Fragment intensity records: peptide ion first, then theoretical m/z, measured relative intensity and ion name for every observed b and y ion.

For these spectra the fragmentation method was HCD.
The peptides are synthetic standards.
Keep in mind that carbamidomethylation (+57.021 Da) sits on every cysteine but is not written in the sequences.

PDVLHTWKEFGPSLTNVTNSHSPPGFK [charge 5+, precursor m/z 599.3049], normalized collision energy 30
147.1128 19 y1+
213.0870 28 b2+
281.6528 10 b5++
294.1812 5 y2+
312.1554 30 b3+
385.2032 7 y7++
425.2395 8 b4+
448.2554 23 y4+
485.7407 5 y9++
498.9174 7 b13+++
536.2645 52 y10++
545.3082 100 y5+
553.7851 6 b9++
562.2984 30 b5+
585.7988 39 y11++
632.3402 40 y6+
642.8202 66 y12++
655.8300 9 b11++
693.3441 82 y13++
747.8724 29 b13++
749.8860 7 y14++
769.3992 17 y7+
793.4021 11 y15++
804.4145 8 b14++
849.4254 16 b7+
856.4312 9 y8+
970.4741 7 y9+
1071.5217 45 y10+

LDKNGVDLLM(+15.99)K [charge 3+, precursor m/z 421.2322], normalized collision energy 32
147.1128 45 y1+
229.1183 46 b2+
260.6618 4 y4++
264.6425 2 b5++
294.1482 100 y2+
357.2133 7 b3+
371.6901 3 b7++
407.2323 78 y3+
453.2417 7 y8++
471.2562 8 b4+
517.2892 13 y9++
520.3163 37 y4+
528.2776 25 b5+
574.8026 11 y10++
627.3461 9 b6+
635.3433 63 y5+
734.4117 5 y6+
742.3730 20 b7+
791.4332 21 y7+
855.4570 7 b8+
905.4761 23 y8+

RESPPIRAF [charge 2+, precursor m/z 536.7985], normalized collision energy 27
166.0863 55 y1+
237.1234 20 y2+
284.1479 13 b5++
286.1510 29 b2+
373.1830 30 b3+
418.7405 100 b7++
454.2591 37 b8++
680.3726 23 b6+
700.4141 38 y6+
787.4461 39 y7+
916.4887 27 y8+

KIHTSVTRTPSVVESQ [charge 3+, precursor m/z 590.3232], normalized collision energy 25
147.0764 35 y1+
234.1084 46 y2+
363.1510 6 y3+
379.2452 2 b3+
462.2195 2 y4+
512.7985 2 b9++
604.8409 5 b11++
654.3751 34 b12++
703.9094 60 b13++
768.4307 100 b14++
811.9467 50 b15++

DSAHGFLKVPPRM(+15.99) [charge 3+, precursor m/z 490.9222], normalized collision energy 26
166.0532 11 y1+
203.0663 3 b2+
258.6336 38 y4++
308.1678 8 y5++
372.2153 2 y6++
411.1623 4 b4+
419.2071 10 y3+
428.7192 12 b8++
478.2534 53 b9++
516.2599 100 y4+
526.7798 4 b10++
530.8022 9 y9++
599.3317 15 y10++
615.2521 5 b6+
634.8502 8 y11++
728.3362 25 b7+
743.4233 2 y6+
856.4312 13 b8+
955.4996 4 b9+

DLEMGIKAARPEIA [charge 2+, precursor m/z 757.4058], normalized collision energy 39
203.1390 7 y2+
229.1183 100 b2+
358.1609 48 b3+
428.2560 9 y8++
429.2344 14 y4+
484.7980 2 y9++
489.2014 2 b4+
513.3087 3 y10++
543.2922 3 b10++
546.2228 11 b5+
578.8290 8 y11++
585.3355 9 y5+
643.3503 3 y12++
656.3726 28 y6+
659.3069 1 b6+
699.8923 1 y13++
727.4097 65 y7+
855.5047 71 y8+
858.4390 2 b8+
968.5887 14 y9+
1025.6102 52 y10+
1085.5771 3 b10+
1156.6506 24 y11+
1285.6932 9 y12+

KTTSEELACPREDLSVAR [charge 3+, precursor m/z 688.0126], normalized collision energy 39
175.1190 100 y1+
230.1499 11 b2+
246.1561 11 y2+
345.2245 6 y3+
432.2565 9 y4+
521.7856 22 y9++
545.3406 85 y5+
547.2722 2 b5+
601.8010 9 y10++
637.3139 24 b11++
660.3675 13 y6+
693.8616 39 y12++
758.3828 37 y13++
789.4101 13 y7+
822.9041 20 y14++
860.4360 4 b8+
866.4202 46 y15++
908.9409 6 b16++
916.9440 67 y16++
967.4678 56 y17++

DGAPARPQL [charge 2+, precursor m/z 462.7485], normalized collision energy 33
132.1019 5 y1+
173.0557 65 b2+
244.0928 13 b3+
341.2057 100 y6++
357.2133 7 y3+
376.7243 1 y7++
513.3143 6 y4+
584.3515 21 y5+
681.4042 99 y6+
752.4413 2 y7+

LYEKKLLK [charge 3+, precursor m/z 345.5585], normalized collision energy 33
147.1128 100 y1+
187.1441 9 y3++
260.1969 48 y2+
277.1547 4 b2+
315.2391 4 y5++
331.6972 2 b5++
373.2809 40 y3+
379.7604 4 y6++
388.2393 3 b6++
461.2920 24 y7++
501.3759 45 y4+
534.2922 7 b4+
629.4709 49 y5+
662.3872 18 b5+
758.5134 28 y6+
775.4713 9 b6+